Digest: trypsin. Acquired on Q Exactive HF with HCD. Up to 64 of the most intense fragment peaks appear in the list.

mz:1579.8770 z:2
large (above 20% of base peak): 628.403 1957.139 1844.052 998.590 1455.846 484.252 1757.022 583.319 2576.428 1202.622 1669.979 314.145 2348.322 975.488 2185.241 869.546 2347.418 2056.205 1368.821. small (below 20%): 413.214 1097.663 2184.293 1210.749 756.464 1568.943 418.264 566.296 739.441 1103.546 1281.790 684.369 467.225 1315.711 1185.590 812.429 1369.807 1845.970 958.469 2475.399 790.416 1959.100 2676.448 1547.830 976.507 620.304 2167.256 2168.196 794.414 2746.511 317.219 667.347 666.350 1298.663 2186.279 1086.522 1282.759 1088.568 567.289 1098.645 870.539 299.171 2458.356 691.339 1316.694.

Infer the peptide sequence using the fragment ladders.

The precursor, m/z 1579.8770 with charge state 2+, has neutral mass 3157.739 Da.

The y series is read from the C-terminus and starts from water plus a proton (19.018):
y ion 317.219: +298.201 = residues left unassigned
y ion 418.264: +101.045 = T
y ion 628.403: +210.139 = possibly L/I + P (order not shown)
y ion 756.464: +128.061 = Q
y ion 869.546: +113.082 = L/I
y ion 998.590: +129.044 = E
y ion 1097.663: +99.073 = V
y ion 1210.749: +113.086 = L/I
y ion 1281.790: +71.041 = A
y ion 1368.821: +87.031 = S
y ion 1455.846: +87.025 = S
y ion 1568.943: +113.097 = L/I
y ion 1669.979: +101.036 = T
y ion 1757.022: +87.043 = S
y ion 1844.052: +87.030 = S
y ion 1957.139: +113.087 = L/I
y ion 2056.205: +99.066 = V
y ion 2475.399: +419.194 = residues left unassigned
y ion 2576.428: +101.029 = T
Delta mass, final y ion to intact peptide (MH+): 582.32 = residues left unassigned

From the N-terminus, the b series, with one proton (1.007) as its origin:
b ion 314.145: +313.138 = residues left unassigned
b ion 413.214: +99.069 = V
b ion 484.252: +71.038 = A
b ion 583.319: +99.067 = V
b ion 684.369: +101.050 = T
b ion 812.429: +128.060 = Q
b ion 975.488: +163.059 = Y
b ion 1103.546: +128.058 = Q
b ion 1202.622: +99.076 = V
b ion 1315.711: +113.089 = L/I

These singly charged ions give only part of the sequence: [313.138 Da]VAVTQYQVLSSTLSSALVELQ[210.139 Da]T[298.201 Da]. Each L may be isoleucine.

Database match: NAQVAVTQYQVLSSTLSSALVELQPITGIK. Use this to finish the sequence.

NAQ weighs 313.139, for the gap of 313.138.
PI weighs 210.137, for the gap of 210.139.
GIK weighs 298.200, for the gap of 298.201.
Whole peptide: calculated 3157.723 Da, measured 3157.739.

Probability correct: 99%
Interpreted peaks: 628.403 y6; 1957.139 y19; 1844.052 y18; 998.590 y9; 1455.846 y14; 484.252 b5; 1757.022 y17; 583.319 b6; 2576.428 y24; 1202.622 b11; 1669.979 y16; 314.145 b3; 975.488 b9; 869.546 y8; 2056.205 y20; 1368.821 y13; 413.214 b4; 1097.663 y10; 1210.749 y11; 756.464 y7; 1568.943 y15; 418.264 y4; 566.296 b6-NH3; 739.441 y7-NH3; 1103.546 b10; 1281.790 y12; 684.369 b7; 467.225 b5-NH3; 1315.711 b12; 1185.590 b11-NH3; 812.429 b8; 958.469 b9-NH3; 2475.399 y23; 2167.256 y21-NH3; 794.414 b8-H2O; 2746.511 y26; 317.219 y3; 667.347 b7-NH3; 666.350 b7-H2O; 1298.663 b12-NH3; 1086.522 b10-NH3; 299.171 int AQV; 2458.356 y23-NH3